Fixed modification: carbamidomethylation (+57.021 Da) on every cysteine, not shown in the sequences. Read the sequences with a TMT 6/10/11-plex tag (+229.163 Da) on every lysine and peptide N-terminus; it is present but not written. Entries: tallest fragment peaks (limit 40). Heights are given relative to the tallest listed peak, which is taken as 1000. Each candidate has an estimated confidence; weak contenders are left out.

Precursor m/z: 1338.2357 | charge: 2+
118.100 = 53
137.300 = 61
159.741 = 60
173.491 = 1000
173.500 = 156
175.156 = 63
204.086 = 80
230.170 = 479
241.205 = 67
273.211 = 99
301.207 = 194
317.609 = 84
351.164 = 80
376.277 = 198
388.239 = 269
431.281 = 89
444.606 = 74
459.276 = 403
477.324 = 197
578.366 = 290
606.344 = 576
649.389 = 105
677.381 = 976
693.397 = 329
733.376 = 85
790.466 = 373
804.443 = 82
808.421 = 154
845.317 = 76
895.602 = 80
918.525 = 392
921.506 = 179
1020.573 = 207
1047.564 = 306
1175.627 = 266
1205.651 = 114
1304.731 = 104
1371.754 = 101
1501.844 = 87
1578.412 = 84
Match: ASAFALQEQPVVNAVIDDTTK - 0.99
PTMs: only the fixed ones | Formula: C113[13C]8H197N27[15N]2O38 | Calculated mass: 2674.4583 Da | Bond coverage: 18 of 20 | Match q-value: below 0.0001 | Order not fixed by the main ion series: P10-V11, N13-A14
Ion assignments:
b5	677.38
b4	606.34
cleaved tag	230.17
b3	459.28
b7	918.53
b6	790.47
y4	693.40
b8	1047.56
y3	578.37
b2	388.24
b9	1175.63
y7	1020.57
y1	376.28
y2	477.32
b1	301.21
y6	921.51
y5	808.42
y9	1205.65
a5	649.39
y10	1304.73
b11	1371.75
a1	273.21
a3	431.28

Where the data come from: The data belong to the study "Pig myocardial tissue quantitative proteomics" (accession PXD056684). This one is from Sus scrofa domesticus. Protease for the digest: trypsin. These are HCD spectra acquired on Orbitrap Fusion.